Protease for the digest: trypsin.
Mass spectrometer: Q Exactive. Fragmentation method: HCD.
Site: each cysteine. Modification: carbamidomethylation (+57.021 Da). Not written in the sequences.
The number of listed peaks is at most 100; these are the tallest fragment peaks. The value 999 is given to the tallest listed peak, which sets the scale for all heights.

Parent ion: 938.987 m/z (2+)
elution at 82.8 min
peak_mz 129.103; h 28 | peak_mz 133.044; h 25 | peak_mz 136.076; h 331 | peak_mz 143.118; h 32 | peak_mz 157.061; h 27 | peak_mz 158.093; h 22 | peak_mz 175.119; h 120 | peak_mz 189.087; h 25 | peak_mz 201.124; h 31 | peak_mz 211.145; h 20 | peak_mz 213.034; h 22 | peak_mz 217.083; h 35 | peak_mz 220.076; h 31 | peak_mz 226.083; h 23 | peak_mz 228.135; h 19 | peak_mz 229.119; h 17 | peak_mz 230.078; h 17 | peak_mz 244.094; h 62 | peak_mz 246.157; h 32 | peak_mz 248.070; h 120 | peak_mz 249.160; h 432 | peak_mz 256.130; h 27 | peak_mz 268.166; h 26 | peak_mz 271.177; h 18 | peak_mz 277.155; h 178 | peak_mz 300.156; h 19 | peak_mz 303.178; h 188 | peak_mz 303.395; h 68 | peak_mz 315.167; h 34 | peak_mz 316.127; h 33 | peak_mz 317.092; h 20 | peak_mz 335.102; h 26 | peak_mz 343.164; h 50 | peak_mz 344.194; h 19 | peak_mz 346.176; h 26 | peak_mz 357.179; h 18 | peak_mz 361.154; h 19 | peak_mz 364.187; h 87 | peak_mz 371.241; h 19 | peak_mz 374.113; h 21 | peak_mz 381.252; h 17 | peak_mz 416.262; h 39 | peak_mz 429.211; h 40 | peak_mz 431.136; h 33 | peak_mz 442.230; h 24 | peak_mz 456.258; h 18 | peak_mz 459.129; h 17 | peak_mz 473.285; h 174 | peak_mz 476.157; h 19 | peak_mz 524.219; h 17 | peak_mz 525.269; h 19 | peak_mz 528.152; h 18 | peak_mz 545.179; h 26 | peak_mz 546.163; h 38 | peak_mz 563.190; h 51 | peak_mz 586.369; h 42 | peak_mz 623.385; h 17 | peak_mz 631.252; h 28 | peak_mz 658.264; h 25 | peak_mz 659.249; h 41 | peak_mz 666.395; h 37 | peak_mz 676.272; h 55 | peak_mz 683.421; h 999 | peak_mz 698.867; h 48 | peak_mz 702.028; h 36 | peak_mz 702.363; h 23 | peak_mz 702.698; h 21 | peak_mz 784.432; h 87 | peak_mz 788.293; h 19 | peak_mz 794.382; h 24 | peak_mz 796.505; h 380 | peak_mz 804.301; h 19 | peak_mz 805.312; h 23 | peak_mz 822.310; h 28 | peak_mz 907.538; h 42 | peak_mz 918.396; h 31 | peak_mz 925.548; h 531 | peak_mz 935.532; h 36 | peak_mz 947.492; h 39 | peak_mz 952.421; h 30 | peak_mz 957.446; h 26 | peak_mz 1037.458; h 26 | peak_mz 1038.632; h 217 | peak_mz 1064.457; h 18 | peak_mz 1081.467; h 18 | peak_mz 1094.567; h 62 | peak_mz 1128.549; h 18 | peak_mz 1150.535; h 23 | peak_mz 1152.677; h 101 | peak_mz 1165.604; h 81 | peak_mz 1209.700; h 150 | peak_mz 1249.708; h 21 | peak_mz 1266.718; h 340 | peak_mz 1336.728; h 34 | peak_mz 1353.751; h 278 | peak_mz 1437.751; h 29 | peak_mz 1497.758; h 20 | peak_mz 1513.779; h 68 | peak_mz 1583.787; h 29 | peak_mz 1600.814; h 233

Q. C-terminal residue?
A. The residue is arginine (R).

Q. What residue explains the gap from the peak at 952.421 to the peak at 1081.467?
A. With a residue mass of 129.043, glutamate (E) matches the gap of 129.046.

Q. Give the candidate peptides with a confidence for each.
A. YISCSGGNIELPLGLGAR 0.99

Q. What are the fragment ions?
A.
m/z 175.119: y(1)
m/z 246.157: y(2)
m/z 303.178: y(3)
m/z 416.262: y(4)
m/z 473.285: y(5)
m/z 586.369: y(6)
m/z 683.421: y(7)
m/z 796.505: y(8)
m/z 925.548: y(9)
m/z 1038.632: y(10)
m/z 1152.677: y(11)
m/z 1209.700: y(12)
m/z 1266.718: y(13)
m/z 1353.751: y(14)
m/z 1513.779: y(15)
m/z 1600.814: y(16)
m/z 277.155: b(2)
m/z 364.187: b(3)
m/z 524.219: b(4)
m/z 952.421: b(9)
m/z 1081.467: b(10)
m/z 158.093: y(1)-NH3
m/z 456.258: y(5)-NH3
m/z 666.395: y(7)-NH3
m/z 907.538: y(9)-H2O
m/z 1336.728: y(14)-NH3
m/z 1583.787: y(16)-NH3
m/z 346.176: b(3)-H2O
m/z 822.310: b(8)-NH3
m/z 249.160: a(2)
m/z 201.124: internal-IS
m/z 211.145: internal-LP
m/z 220.076: internal-SC-CO
m/z 228.135: internal-NI
m/z 248.070: internal-SC
m/z 268.166: internal-PLG
m/z 316.127: internal-SGGN
m/z 317.092: internal-SCS-H2O
m/z 335.102: internal-SCS
m/z 357.179: internal-NIE
m/z 361.154: internal-ISC
m/z 381.252: internal-LPLG
m/z 133.044: Imm-C(cam)
m/z 136.076: Imm-Y